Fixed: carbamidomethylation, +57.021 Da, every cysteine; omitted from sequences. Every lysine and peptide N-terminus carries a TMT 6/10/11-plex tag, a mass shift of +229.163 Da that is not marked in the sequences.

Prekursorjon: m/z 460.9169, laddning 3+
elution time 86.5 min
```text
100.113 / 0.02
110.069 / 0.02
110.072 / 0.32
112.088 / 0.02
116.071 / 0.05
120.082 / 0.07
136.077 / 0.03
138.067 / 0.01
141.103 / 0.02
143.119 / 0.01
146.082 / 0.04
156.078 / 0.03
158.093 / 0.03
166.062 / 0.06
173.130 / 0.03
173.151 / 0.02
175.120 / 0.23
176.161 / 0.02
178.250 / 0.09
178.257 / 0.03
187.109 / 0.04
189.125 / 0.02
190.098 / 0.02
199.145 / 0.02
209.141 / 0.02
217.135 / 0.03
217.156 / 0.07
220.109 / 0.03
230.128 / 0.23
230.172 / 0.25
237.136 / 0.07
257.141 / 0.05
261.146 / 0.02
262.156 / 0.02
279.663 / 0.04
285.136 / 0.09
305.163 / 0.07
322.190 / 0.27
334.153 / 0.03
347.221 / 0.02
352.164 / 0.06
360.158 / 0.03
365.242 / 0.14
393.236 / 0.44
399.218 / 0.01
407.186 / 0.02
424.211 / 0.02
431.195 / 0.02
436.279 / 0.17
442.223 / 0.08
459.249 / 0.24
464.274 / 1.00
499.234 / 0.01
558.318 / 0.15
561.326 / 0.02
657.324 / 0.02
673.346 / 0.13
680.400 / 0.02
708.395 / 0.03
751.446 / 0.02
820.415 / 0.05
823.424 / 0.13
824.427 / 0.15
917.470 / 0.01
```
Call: YAPFDVHFR - 99%
Mods: only the fixed ones
Source protein: Prevent-host-death family protein (Dhaf_4056, B8FT50)
Location: 135-143
Protein's organism: Desulfitobacterium hafniense
Observed mass: 1379.729 Da
Specificity: one end was not made by the enzyme
Order not fixed by the main ion series: none
Peak annotations:
464.274: b2
393.236: b1
110.072: immonium H
322.190: y2
230.172: cleaved tag
459.249: y3
230.128: y3²⁺
175.120: y1
436.279: a2
558.318: y4
365.242: a1
823.424: b5
673.346: y5
285.136: int. HF
442.223: y3-NH3
120.082: immonium F
237.136: int. VH
305.163: y2-NH3
352.164: int. DVH
257.141: int. HF-CO
820.415: y6
279.663: y4²⁺
158.093: y1-NH3
360.158: int. PFD
136.077: immonium Y
708.395: b4
561.326: b3
680.400: a4
431.195: int. APFD
112.088: immonium R-NH3
209.141: int. VH-CO
917.470: y7
499.234: int. FDVH

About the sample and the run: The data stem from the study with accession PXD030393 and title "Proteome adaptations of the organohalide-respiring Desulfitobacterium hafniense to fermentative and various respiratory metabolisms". This sample is of Desulfitobacterium hafniense DCB-2 origin. Conditions of this sample: strain: DCB-2; material: cells; extract: OFF-Gel peptide fraction; fraction: 10. Protein digestion was performed with trypsin. Fragment spectra were generated by HCD and measured on Orbitrap Fusion Lumos.